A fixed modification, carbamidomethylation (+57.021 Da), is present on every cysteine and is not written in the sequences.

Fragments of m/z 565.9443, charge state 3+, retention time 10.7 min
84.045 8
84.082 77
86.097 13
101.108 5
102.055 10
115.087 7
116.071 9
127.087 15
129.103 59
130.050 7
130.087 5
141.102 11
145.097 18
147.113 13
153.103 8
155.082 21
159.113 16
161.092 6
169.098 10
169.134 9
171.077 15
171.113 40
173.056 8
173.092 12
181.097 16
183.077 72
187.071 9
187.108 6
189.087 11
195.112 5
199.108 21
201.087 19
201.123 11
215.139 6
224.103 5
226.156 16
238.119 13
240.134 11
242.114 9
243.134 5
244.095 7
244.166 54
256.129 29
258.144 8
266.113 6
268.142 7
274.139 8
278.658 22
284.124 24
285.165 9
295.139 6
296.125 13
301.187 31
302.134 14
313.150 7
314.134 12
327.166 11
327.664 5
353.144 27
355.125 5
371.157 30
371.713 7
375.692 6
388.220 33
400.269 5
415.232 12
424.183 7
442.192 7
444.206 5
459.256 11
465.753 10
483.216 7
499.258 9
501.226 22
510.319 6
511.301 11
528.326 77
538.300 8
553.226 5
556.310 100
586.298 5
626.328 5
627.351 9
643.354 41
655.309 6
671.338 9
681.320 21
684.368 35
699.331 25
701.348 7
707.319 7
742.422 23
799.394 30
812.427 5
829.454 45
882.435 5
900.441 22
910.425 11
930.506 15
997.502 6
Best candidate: KEGEGPTPTDGAPASGPK (confidence 99%)
Calculated monoisotopic mass: 1694.8111 Da
Error: -0.0 ppm
Bond coverage: 14 of 17
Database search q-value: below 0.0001
Source protein: Neuromodulin (GAP43, Q6S9D9)
Protein's organism: Felis catus
Measured neutral mass: 1694.811 Da
Order taken from the database: K1-E2, G3-E4, P6-T7
Fragment annotation:
  84.045 imm E-H2O
  84.082 imm K-NH3
  101.108 a1
  102.055 imm E
  129.103 y1-H2O
  130.087 y1-NH3
  147.113 y1
  226.156 y2-H2O
  238.119 int(GPT-H2O)
  240.134 b2-H2O
  242.114 b5-H2O++
  244.095 int(GEG)
  244.166 y2
  256.129 int(GPT)
  258.144 b2
  266.113 int(EGP-H2O)
  278.658 y6++
  284.124 int(EGP)
  296.125 int(PTD-H2O)
  301.187 y3
  313.150 int(PASG)
  314.134 int(PTD)
  327.166 int(APAS)
  371.157 int(PTDG)
  388.220 y4
  442.192 int(PTDGA)
  444.206 b4
  459.256 y5
  483.216 b5-H2O
  501.226 b5
  538.300 y6-H2O
  556.310 y6
  627.351 y7
  671.338 a7
  681.320 b7-H2O
  684.368 y8
  699.331 b7
  799.394 y9
  882.435 y10-H2O
  900.441 y10
  997.502 y11

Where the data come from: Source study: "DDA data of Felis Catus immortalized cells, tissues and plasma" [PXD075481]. The sample under study is from Felis catus. Digestion was done with trypsin. Tandem mass spectra were obtained on Q Exactive HF by means of HCD fragmentation.